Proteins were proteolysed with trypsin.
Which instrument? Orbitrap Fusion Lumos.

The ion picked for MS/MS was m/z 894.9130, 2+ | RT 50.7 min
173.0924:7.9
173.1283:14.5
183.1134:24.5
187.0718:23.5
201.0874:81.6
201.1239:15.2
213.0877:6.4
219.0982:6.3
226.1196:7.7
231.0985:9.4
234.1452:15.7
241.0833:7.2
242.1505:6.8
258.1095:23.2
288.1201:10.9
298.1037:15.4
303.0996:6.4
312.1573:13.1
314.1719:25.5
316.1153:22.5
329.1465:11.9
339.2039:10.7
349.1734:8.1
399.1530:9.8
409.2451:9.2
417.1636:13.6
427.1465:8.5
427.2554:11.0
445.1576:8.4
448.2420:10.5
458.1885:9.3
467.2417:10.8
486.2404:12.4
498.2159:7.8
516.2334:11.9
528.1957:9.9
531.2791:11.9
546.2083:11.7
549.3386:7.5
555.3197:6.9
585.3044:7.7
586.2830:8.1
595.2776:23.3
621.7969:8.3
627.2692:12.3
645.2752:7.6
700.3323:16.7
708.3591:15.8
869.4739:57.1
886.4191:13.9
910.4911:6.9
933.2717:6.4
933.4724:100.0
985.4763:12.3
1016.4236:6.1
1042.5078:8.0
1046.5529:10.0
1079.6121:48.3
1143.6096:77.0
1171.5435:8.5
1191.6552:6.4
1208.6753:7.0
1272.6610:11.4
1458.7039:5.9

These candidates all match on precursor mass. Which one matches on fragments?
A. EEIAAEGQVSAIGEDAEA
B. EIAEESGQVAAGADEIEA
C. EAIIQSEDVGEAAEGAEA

Choice C (EAIIQSEDVGEAAEGAEA). Number of matched b and y ions: 1 for A, 2 for B and 9 for C.

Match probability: 99%
What each peak is:
| m/z | ion |
|---|---|
| 201.0874 | b2+ |
| 314.1719 | b3+ |
| 258.1095 | internal-GEA |
| 886.4191 | b8+ |
| 985.4763 | b9+ |
| 329.1465 | y4-H2O+ |
| 427.2554 | b4+ |
| 458.1885 | y5-H2O+ |
| 409.2451 | b4-H2O+ |
| 1171.5435 | b11+ |
| 1042.5078 | b10+ |
| 173.0924 | a2+ |
| 555.3197 | b5+ |
| 219.0982 | y2+ |